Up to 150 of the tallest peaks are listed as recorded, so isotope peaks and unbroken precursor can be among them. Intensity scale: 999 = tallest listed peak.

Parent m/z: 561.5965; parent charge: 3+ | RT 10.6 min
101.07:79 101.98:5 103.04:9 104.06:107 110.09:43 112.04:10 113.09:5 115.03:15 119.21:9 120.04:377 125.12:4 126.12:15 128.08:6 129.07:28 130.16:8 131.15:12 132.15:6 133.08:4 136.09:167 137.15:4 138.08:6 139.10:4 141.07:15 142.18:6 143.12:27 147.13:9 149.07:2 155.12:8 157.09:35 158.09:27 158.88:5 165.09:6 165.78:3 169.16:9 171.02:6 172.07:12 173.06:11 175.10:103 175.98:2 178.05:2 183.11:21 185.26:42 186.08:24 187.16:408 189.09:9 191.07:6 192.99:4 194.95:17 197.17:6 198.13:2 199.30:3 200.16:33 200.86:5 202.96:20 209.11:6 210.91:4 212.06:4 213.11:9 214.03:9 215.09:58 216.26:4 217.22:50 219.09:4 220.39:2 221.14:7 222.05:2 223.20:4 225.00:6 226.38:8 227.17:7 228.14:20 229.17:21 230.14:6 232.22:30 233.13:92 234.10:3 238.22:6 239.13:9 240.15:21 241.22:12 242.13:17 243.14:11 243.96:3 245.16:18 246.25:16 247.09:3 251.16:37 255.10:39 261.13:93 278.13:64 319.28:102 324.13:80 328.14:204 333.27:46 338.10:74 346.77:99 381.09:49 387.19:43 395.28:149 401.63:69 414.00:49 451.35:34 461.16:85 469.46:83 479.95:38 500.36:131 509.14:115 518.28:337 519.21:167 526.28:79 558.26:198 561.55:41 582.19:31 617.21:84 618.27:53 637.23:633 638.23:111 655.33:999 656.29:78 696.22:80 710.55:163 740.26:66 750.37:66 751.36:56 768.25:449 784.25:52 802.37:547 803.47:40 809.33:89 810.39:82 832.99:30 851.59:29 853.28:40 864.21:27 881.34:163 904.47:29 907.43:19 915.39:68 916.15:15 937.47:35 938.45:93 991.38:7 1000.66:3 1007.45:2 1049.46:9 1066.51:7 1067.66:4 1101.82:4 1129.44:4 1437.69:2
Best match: DAHGQQMIFPYYGR (0.99)
PTMs: none
Formula: C76H107N21O21S
Calculated mass: 1681.7671 Da
Precursor error: +0.3 ppm
Intensity explained: 59%
Order not fixed by the main ion series: D1-A2
Interpreted peaks: imm(M) = 104.06 | imm(H) = 110.09 | imm(F) = 120.04 | imm(Y) = 136.09 | y1-H2O = 157.09 | y1 = 175.10 | b2 = 187.16 | y2-NH3 = 215.09 | y2 = 232.22 | b5²⁺ = 255.10 | b6²⁺ = 319.28 | b3 = 324.13 | y5²⁺ = 328.14 | b4 = 381.09 | y3 = 395.28 | y6²⁺ = 401.63 | b5 = 509.14 | y4 = 558.26 | b6 = 637.23 | y5 = 655.33 | y5 13C = 656.29 | b7-H2O = 750.37 | b7 = 768.25 | y6 = 802.37 | y6 13C = 803.47 | b8 = 881.34 | y7 = 915.39

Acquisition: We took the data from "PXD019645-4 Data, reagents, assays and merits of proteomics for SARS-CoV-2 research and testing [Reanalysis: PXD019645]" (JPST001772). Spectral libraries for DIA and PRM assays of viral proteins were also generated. The protease here was trypsin. Mass spectrometer: Orbitrap Fusion Lumos. Fragment masses are of low resolution, good to about 0.5 m/z.